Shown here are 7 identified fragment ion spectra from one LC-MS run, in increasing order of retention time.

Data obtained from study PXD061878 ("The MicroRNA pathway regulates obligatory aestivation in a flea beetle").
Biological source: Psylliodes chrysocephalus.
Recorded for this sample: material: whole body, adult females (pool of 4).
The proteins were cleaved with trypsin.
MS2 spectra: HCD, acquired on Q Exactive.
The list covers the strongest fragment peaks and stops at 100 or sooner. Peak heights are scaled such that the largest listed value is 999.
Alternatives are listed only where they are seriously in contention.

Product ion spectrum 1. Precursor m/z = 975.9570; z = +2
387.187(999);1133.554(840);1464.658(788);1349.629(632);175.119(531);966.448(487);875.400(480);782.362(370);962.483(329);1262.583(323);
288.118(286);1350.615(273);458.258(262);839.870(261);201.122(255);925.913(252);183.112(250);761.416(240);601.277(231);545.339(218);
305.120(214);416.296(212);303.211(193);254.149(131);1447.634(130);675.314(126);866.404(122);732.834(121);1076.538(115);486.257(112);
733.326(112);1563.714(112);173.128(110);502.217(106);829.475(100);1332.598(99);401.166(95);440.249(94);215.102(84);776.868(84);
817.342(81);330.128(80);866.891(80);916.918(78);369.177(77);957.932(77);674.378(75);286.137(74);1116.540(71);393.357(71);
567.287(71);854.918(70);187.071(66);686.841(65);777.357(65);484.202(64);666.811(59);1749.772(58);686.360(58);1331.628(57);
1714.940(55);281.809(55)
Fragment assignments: 175.119: y1 +R; 303.211: y2 +K; 416.296: y3 +I; 545.339: y4 +E; 674.378: y5 +E; 761.416: y6 +S; 962.483: y8 +SN; 1076.538: y9 +N; 1133.554: y10 +G; 567.287: y10^2+; 1262.583: y11 +E; 1349.629: y12 +S; 675.314: y12^2+; 1464.658: y13 +D; 732.834: y13^2+; 1563.714: y14 +V; 782.362: y14^2+; 839.870: y15^2+ +D; 1749.772: y16 +A; 875.400: y16^2+; 925.913: y17^2+ +T; 201.122: b2 +VT; 387.187: b4 +AD; 486.257: b5 +V; 601.277: b6 +D; 817.342: b8 +SE; 1116.540: y10-NH3; 1331.628: y12-H2O; 1332.598: y12-NH3; 666.811: y12-NH3^2+; 1447.634: y13-NH3; 866.404: y16-H2O^2+; 866.891: y16-NH3^2+; 916.918: y17-H2O^2+; 183.112: b2-H2O; 254.149: b3-H2O; 369.177: b4-H2O; 173.128: a2; 458.258: a5; 966.448: p-H2O^2+; 187.071: internal-AD; 215.102: internal-DV; 286.137: internal-ADV; 288.118: internal-TAD; 330.128: internal-DVD; 401.166: internal-ADVD
Proposed peptide: VTADVDSEGNSNSEEIKR via the M+1 peak, 0.99

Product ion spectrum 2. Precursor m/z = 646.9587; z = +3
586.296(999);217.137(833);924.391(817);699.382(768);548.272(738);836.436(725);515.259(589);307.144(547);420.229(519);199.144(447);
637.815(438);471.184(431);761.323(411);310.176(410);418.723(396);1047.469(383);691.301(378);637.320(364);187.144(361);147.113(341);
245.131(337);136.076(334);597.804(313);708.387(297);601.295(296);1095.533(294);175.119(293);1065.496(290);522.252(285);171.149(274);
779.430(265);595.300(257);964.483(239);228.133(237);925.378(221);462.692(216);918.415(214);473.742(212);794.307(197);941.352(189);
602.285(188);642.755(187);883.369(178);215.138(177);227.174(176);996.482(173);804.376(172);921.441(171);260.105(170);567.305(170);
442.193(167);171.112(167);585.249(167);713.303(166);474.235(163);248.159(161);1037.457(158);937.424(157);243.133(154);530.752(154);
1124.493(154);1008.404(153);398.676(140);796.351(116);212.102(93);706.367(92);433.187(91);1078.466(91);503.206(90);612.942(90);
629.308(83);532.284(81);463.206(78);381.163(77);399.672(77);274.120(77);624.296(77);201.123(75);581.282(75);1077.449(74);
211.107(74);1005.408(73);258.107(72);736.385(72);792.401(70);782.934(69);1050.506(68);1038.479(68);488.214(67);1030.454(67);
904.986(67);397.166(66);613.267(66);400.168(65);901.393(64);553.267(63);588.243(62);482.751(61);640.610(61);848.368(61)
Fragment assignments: 147.113: y1 +K; 601.295: y5; 761.323: y6 +C(+57.02); 381.163: y6^2+; 924.391: y7 +Y; 462.692: y7^2+; 1037.457: y8 +I; 1124.493: y9 +S; 612.942: y16^3+; 585.249: b6; 713.303: b7 +Q; 901.393: b9 +TS; 796.351: b8-H2O; 883.369: b9-H2O; 996.482: b10-H2O; 171.112: a2; 640.610: p-H2O^3+; 136.076: imm. Y
Proposed peptide: TPEEGAQTSIYC(+57.02)STHEK via the M+1 peak, 0.99

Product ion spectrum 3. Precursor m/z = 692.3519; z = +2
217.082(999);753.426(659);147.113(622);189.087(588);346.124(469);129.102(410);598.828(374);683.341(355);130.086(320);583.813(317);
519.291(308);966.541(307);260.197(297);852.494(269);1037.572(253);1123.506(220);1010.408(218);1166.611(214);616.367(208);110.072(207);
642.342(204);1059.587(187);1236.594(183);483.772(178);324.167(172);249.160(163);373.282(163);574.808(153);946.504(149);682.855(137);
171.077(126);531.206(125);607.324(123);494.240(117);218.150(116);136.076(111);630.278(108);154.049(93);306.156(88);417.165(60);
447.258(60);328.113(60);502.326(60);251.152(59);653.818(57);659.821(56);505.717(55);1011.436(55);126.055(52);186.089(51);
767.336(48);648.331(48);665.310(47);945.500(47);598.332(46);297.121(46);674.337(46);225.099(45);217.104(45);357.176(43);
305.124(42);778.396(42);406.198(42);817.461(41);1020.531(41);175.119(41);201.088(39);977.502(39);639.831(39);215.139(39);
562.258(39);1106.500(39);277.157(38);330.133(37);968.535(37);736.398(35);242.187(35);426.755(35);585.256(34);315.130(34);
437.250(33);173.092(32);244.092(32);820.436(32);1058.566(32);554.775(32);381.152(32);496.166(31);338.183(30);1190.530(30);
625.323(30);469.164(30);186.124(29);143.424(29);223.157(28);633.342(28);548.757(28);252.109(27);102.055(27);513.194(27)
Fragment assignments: 147.113: y1 +K; 260.197: y2 +L; 373.282: y3 +L; 502.326: y4 +E; 616.367: y5 +N; 753.426: y6 +H; 852.494: y7 +V; 426.755: y7^2+; 966.541: y8 +N; 483.772: y8^2+; 1037.572: y9 +A; 519.291: y9^2+; 1166.611: y10 +E; 583.813: y10^2+; 648.331: y11^2+ +E; 217.082: b2 +SE; 346.124: b3 +E; 417.165: b4 +A; 531.206: b5 +N; 630.278: b6 +V; 767.336: b7 +H; 1010.408: b9 +NE; 505.717: b9^2+; 1123.506: b10 +L; 562.258: b10^2+; 1236.594: b11 +L; 129.102: y1-H2O; 130.086: y1-NH3; 242.187: y2-H2O; 736.398: y6-NH3; 1020.531: y9-NH3; 574.808: y10-H2O^2+; 639.831: y11-NH3^2+; 328.113: b3-H2O; 513.194: b5-H2O; 189.087: a2; 682.855: p-H2O^2+; 683.341: p-NH3^2+; 173.092: internal-EA-CO; 186.089: internal-AN; 201.088: internal-EA; 244.092: internal-NE; 252.109: internal-HN; 297.121: internal-EAN-H2O; 315.130: internal-EAN; 330.133: internal-EEA; 357.176: internal-NEL; 381.152: internal-HNE; 494.240: internal-HNEL; 102.055: imm. E; 110.072: imm. H
Proposed peptide: SEEANVHNELLK via the M+1 peak, 0.99

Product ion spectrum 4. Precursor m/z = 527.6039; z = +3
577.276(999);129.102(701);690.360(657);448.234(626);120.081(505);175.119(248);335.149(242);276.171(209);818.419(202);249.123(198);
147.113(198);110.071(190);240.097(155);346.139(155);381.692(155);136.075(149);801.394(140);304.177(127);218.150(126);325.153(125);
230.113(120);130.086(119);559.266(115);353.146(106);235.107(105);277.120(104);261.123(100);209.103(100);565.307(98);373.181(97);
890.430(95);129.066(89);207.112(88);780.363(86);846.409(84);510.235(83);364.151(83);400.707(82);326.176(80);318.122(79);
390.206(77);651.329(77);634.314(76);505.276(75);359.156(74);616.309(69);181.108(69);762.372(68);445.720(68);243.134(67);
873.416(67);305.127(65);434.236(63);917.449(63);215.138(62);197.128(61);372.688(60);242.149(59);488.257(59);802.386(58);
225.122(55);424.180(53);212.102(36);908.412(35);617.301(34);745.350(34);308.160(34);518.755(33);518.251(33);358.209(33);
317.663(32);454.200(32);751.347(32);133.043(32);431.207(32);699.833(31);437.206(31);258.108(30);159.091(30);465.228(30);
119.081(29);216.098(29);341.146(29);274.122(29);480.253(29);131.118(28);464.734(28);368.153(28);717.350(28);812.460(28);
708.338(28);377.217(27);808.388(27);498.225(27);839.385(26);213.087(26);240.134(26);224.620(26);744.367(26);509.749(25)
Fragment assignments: 175.119: y1 +R; 335.149: y2 +C(+57.02); 448.234: y3 +L; 224.620: y3^2+; 577.276: y4 +E; 690.360: y5 +L; 818.419: y6 +Q; 276.171: b2 +FK; 377.217: b3 +T; 505.276: b4 +Q; 634.314: b5 +E; 317.663: b5^2+; 762.372: b6 +Q; 381.692: b6^2+; 890.430: b7 +Q; 445.720: b7^2+; 318.122: y2-NH3; 431.207: y3-NH3; 559.266: y4-H2O; 801.394: y6-NH3; 400.707: y6-H2O^2+; 464.734: y7-H2O^2+; 465.228: y7-NH3^2+; 616.309: b5-H2O; 744.367: b6-H2O; 745.350: b6-NH3; 372.688: b6-H2O^2+; 373.181: b6-NH3^2+; 873.416: b7-NH3; 437.206: b7-NH3^2+; 212.102: internal-TQ-H2O; 215.138: internal-LE-CO; 225.122: internal-LE-H2O; 230.113: internal-TQ; 240.097: internal-QE-H2O; 242.149: internal-QL; 243.134: internal-LE; 258.108: internal-QE; 274.122: internal-LC(+57.02); 341.146: internal-TQE-H2O; 358.209: internal-KTQ; 359.156: internal-TQE; 120.081: imm. F; 133.043: imm. C(cam)
Proposed peptide: FKTQEQQLELC(+57.02)R via the M+1 peak, 0.98

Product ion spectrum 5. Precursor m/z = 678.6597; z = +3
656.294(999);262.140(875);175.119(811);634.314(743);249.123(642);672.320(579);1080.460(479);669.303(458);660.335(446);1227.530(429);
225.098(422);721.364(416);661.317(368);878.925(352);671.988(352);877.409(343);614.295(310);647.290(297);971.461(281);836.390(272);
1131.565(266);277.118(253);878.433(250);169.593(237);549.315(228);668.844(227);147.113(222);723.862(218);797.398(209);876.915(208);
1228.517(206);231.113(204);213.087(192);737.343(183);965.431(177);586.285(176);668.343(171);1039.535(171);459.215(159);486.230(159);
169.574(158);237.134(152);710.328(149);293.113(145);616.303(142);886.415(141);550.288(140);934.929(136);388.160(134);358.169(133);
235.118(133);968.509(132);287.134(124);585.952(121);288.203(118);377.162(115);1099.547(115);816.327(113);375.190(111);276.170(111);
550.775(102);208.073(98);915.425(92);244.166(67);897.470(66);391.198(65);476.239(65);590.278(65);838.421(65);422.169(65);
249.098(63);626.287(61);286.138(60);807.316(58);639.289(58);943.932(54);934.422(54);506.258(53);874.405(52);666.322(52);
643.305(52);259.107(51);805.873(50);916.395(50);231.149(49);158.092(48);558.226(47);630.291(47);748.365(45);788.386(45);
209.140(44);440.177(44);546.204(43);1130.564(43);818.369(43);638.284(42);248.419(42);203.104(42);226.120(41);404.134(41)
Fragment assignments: 147.113: y1 +K; 262.140: y2 +D; 377.162: y3 +D; 476.239: y4 +V; 590.278: y5 +N; 737.343: y6 +F; 874.405: y7 +H; 971.461: y8 +P; 486.230: y8^2+; 1099.547: y9 +K; 550.288: y9^2+; 668.343: y11^2+ +HV; 878.433: y14^2+ +YEQ; 585.952: y14^3+; 277.118: b2 +EF; 440.177: b3 +Y; 459.215: y4-NH3; 287.134: y5-NH3^2+; 723.862: y12-NH3^2+; 788.386: y13-NH3^2+; 259.107: b2-H2O; 422.169: b3-H2O; 816.327: b6-H2O; 916.395: b7-NH3; 876.915: b14-H2O^2+; 877.409: b14-NH3^2+; 934.422: b15-H2O^2+; 934.929: b15-NH3^2+; 249.123: a2; 671.988: p-H2O^3+; 672.320: p-NH3^3+; 558.226: internal-YEQH; 710.328: internal-PHFNVD; 586.285: y14^3+ M+1; 668.844: y11^2+ M+1
Proposed peptide: EFYEQHVKPHFNVDDK via the M+2 peak, 0.98

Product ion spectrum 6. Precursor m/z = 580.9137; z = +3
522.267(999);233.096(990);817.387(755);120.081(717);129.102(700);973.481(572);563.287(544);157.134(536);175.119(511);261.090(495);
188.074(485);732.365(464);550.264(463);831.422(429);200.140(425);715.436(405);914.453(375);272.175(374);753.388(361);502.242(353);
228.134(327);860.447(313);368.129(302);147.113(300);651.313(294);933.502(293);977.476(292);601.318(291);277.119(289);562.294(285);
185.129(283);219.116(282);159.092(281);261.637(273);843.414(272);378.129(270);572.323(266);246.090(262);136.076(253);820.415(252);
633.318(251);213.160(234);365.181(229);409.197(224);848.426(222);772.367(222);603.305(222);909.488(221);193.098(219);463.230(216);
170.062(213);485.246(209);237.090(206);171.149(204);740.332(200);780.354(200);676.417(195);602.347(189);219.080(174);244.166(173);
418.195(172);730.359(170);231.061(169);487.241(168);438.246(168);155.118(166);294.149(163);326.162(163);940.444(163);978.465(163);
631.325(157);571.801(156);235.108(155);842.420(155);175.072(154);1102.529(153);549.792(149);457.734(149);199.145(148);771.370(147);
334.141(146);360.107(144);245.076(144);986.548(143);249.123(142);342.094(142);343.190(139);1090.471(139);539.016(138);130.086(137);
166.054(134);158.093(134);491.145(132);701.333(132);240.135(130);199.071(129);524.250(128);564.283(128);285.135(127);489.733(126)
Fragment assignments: 147.113: y1 +K; 294.149: y2 +M(+15.99); 365.181: y3 +A; 502.242: y4 +H; 601.318: y5 +V; 730.359: y6 +E; 817.387: y7 +S; 409.197: y7^2+; 973.481: y9 +GV; 487.241: y9^2+; 1102.529: y10 +E; 740.332: y13^2+ +DDF; 261.090: b2 +ME; 491.145: b4 +DD; 129.102: y1-H2O; 130.086: y1-NH3; 277.119: y2-NH3; 438.246: y4-CH4SO; 753.388: y7-CH4SO; 233.096: a2; 334.141: internal-FEG; 342.094: internal-EDD-H2O; 360.107: internal-EDD; 378.129: internal-DDF; 120.081: imm. F
Proposed peptide: MEDDFEGVSEVHAM(+15.99)K via the M+1 peak, 0.99

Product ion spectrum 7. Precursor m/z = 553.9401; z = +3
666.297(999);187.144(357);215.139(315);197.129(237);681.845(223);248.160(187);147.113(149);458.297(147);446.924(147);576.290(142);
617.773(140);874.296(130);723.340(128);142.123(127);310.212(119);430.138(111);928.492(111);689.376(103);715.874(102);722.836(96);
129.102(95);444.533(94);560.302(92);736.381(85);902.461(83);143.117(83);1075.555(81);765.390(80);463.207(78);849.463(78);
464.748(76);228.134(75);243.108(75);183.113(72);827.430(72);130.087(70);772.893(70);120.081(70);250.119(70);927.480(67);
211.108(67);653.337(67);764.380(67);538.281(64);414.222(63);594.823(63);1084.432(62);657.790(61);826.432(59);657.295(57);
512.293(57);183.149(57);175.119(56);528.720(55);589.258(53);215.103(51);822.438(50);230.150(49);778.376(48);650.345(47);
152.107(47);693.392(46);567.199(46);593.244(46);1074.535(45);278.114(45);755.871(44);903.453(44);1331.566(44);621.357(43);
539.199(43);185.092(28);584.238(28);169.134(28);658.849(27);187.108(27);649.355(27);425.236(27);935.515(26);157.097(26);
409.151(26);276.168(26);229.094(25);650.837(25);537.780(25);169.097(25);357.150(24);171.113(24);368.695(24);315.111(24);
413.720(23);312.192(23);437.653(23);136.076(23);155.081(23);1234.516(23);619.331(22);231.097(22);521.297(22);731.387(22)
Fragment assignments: 147.113: y1 +K; 248.160: y2 +T; 458.297: y4 +PL; 765.390: y6 +FC(+57.02); 902.461: y7 +H; 589.258: y9^2+ +C(+57.02)D; 1234.516: y10 +G; 617.773: y10^2+; 1331.566: y11 +P; 666.297: y11^2+; 444.533: y11^3+; 722.836: y12^2+ +I; 215.139: b2 +LT; 129.102: y1-H2O; 130.087: y1-NH3; 230.150: y2-H2O; 657.295: y11-H2O^2+; 657.790: y11-NH3^2+; 197.129: b2-H2O; 310.212: b3-H2O; 187.144: a2; 155.081: internal-PG; 312.192: internal-TIP; 315.111: internal-PGC(+57.02); 430.138: internal-PGC(+57.02)D; 567.199: internal-PGC(+57.02)DH; 120.081: imm. F; 723.340: y12^2+ M+1
Proposed peptide: LTIPGC(+57.02)DHFC(+57.02)PLTK via the M+1 peak, 0.99